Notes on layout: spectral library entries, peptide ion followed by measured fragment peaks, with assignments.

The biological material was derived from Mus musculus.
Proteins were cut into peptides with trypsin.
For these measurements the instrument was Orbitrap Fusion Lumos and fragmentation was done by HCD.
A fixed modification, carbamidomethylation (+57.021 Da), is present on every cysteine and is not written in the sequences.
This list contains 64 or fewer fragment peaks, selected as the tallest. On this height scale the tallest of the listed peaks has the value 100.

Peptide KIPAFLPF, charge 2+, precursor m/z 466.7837
120.081	4	imm(F)
129.102	14	?
136.075	2	?
141.102	2	?
159.091	1	?
166.086	1	y(1)
169.097	13	?
171.113	2	?
175.119	2	?
178.346	1	?
181.097	1	?
183.149	2	?
185.110	4	?
197.164	5	?
199.107	1	?
211.144	1	?
213.105	4	?
214.191	4	a(2)
217.135	1	?
224.174	1	b(2)-H2O
233.165	2	?
241.100	20	?
242.186	2	b(2)
261.159	1	?
263.139	100	y(2)
282.180	1	internal-IPA
310.248	1	?
316.165	50	internal-PAF
326.188	1	?
327.276	7	?
333.190	1	?
354.183	5	?
355.269	1	?
361.259	1	?
376.222	3	y(3)
399.238	2	?
401.254	20	?
410.274	2	b(4)
429.249	40	internal-IPAF
474.342	4	?
508.267	2	?
512.323	2	?
529.348	6	a(5)
540.316	2	b(5)-NH3
542.330	1	?
557.342	10	b(5)
561.312	1	?
621.345	3	?
642.431	24	a(6)
652.415	1	b(6)-H2O
653.397	5	b(6)-NH3
670.424	10	b(6)
734.428	4	?
835.476	6	?
Est. probability: 0.99